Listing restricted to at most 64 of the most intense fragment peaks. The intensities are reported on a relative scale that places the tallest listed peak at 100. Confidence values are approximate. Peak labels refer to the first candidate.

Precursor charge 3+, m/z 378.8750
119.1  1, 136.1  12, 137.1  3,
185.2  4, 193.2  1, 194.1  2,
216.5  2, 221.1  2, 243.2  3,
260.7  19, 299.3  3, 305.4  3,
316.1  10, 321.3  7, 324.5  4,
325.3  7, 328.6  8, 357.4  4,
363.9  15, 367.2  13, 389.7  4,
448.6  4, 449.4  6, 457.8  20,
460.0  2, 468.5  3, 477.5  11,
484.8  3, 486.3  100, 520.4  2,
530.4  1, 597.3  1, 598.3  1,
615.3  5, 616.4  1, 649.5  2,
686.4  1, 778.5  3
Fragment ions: y1 = 185.2 | y2 = 321.3 | y3 = 449.4 | y4 = 520.4 | y4(2+) = 260.7 | y5 = 649.5 | y5(2+) = 325.3 | y6 = 778.5 | y6(2+) = 389.7 | y7(2+) = 457.8 | b2 = 221.1 | b3 = 357.4 | b5 = 615.3 | b6 = 686.4 | y8-H2O(2+) = 477.5 | b4 or y8(2+) = 486.3 | imm(Y) = 136.1 | b5 iso1 = 616.4
What it could be:
1. YGK[Label:13C(6)15N(2)]EEAQK[Label:13C(6)15N(2)]R[Label:13C(6)15N(4)], 99%
Modified residues: a heavy SILAC label on K3, a heavy SILAC label on K8 and a heavy SILAC label on R9
Chemical formula: C29[13C]18H77N7[15N]8O16
Theoretical neutral mass: 1133.6039 Da
Share of listed intensity explained: 71%
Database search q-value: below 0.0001
From protein: Glucose-6-phosphate isomerase (pgi, A6QFH3)
Position in protein: 161-169
Species: Staphylococcus aureus
Residues the ladder does not order: Y1-G2

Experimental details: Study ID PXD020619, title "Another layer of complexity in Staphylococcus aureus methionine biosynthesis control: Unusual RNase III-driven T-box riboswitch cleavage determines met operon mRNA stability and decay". Sample species: Staphylococcus aureus subsp. aureus str. Newman. Conditions of this sample: strain: Newman; material: cells; medium: chemically defined medium without methionine; treatment: methionine addition after methionine deprivation; dose: 10 mM methionine. Peptides were produced with trypsin as the protease. Fragment tolerance: 0.5 m/z.